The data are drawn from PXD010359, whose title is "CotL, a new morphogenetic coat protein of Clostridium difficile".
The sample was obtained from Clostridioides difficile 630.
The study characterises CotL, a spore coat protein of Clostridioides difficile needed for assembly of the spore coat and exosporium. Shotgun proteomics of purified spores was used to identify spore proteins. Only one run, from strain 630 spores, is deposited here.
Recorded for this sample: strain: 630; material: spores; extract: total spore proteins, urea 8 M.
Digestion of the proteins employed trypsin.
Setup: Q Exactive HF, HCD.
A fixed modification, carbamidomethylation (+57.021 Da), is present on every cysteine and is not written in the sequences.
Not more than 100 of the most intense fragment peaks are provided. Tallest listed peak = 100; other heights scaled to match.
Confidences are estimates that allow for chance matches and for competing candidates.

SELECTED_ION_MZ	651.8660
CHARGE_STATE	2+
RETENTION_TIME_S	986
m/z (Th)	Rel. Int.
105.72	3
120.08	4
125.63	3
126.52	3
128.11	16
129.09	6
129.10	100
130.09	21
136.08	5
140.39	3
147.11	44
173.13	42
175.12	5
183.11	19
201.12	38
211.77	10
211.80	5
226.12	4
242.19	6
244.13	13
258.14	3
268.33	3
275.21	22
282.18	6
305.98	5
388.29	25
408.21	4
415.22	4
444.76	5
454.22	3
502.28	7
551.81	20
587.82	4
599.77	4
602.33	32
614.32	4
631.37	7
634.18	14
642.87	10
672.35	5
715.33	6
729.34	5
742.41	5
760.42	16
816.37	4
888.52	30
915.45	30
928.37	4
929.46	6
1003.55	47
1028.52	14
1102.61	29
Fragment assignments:
- 129.10: y(1)-H2O
- 130.09: y(1)-NH3
- 147.11: y(1)
- 173.13: a(2)
- 183.11: b(2)-H2O
- 201.12: b(2)
- 242.19: internal IK
- 244.13: internal DK
- 258.14: internal KE
- 275.21: y(2)
- 282.18: b(3)-H2O
- 388.29: y(3)
- 415.22: b(4)
- 444.76: y(7) 2+
- 502.28: y(8) 2+
- 551.81: y(9) 2+
- 602.33: y(10) 2+
- 631.37: y(5)
- 642.87: prec-H2O 2+
- 672.35: b(6)
- 742.41: y(6)-H2O
- 760.42: y(6)
- 888.52: y(7)
- 915.45: b(8)
- 1003.55: y(8)
- 1028.52: b(9)
- 1102.61: y(9)
Candidates:
- VTVDKEQDIKK (confidence 99%)
Mods: none | Formula: C56H99N15O20 | Monoisotopic mass: 1301.7191 Da | Intensity explained: 82% | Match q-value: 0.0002 | Source protein: Dihydrolipoyl dehydrogenase (acoL, Q18CC1) | Residues: 192-202 | Protein's organism: Clostridioides difficile